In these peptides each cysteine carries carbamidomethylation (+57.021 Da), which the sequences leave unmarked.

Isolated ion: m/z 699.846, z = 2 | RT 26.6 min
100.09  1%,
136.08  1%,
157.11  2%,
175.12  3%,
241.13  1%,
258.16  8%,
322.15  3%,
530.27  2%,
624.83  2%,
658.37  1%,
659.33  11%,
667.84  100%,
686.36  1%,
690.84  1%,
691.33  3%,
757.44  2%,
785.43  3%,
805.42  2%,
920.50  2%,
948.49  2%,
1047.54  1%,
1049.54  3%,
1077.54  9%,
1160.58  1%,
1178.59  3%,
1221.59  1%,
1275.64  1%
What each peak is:
175.12  y1 +R
322.15  y2 +M[Oxidation]
530.27  b4
686.36  b6 +GV
785.43  b7 +V
948.49  b8 +Y
1077.54  b9 +E
157.11  y1-18
258.16  y2-64
805.42  y7-64
1047.54  y9-64
1178.59  y10-64
1160.58  b10-64
658.37  a6
757.44  a7
920.50  a8
1049.54  a9
667.84  parent-64^2
690.84  parent-18^2
691.33  parent-17^2
136.08  imm(Y)
Call: RMIEGVVYEM[Oxidation]R [high]
Mods: oxidation on M10; Matched intensity: 90%; Bonds covered: 6 of 10; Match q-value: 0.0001; Organism: Homo sapiens; Observed mass: 1397.677 Da

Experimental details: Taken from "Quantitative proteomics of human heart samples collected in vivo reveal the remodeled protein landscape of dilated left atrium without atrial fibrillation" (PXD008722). Species of origin: Homo sapiens. Conditions of this sample: material: right atrium biopsy; clinical group: mitral valve regurgitation; fraction: 2. Digestion enzyme: trypsin. Fragmentation was carried out by HCD, with Q Exactive as the instrument.